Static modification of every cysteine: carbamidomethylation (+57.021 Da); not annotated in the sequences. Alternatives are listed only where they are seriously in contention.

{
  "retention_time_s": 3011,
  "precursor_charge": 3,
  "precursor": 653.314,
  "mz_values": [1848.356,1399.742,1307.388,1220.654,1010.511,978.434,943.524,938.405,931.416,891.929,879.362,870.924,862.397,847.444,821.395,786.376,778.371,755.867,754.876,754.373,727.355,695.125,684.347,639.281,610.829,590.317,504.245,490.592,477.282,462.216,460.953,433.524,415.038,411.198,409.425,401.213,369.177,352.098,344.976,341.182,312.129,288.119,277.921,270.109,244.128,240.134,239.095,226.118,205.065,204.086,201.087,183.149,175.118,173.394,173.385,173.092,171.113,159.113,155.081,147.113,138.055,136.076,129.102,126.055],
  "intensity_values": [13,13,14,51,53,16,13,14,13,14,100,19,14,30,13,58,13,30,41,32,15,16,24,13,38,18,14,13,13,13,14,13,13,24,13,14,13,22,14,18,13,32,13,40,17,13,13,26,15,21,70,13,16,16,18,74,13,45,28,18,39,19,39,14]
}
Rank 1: AESVGM[Oxidation]M[Oxidation]PIYTGVKGEEK - firm
Modified residues: oxidation on M6 and oxidation on M7 | Share of listed intensity explained: 48% | Backbone bonds with an ion: 10 of 17 | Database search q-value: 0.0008
Peak identities:
mz,ion
147.113,y1
462.216,y4
590.317,y5
847.444,y8
1010.511,y9
1220.654,y11
610.829,y11^2
684.347,y12^2
786.376,y14^2
201.087,b2
288.119,b3
129.102,y1-H2O
754.373,y14-CH4SO^2
270.109,b3-H2O
369.177,b4-H2O
173.092,a2
226.118,internal SVG-H2O
244.128,internal SVG
352.098,internal GM[Oxidation]M[Oxidation]
136.076,Y immonium
754.876,y14-CH4SO^2 iso1

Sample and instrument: The sample: organism: human gut microbiota; material: fecal microbes (stool). The proteins were cleaved with trypsin. Fragmentation was carried out by HCD, with Orbitrap Fusion as the instrument.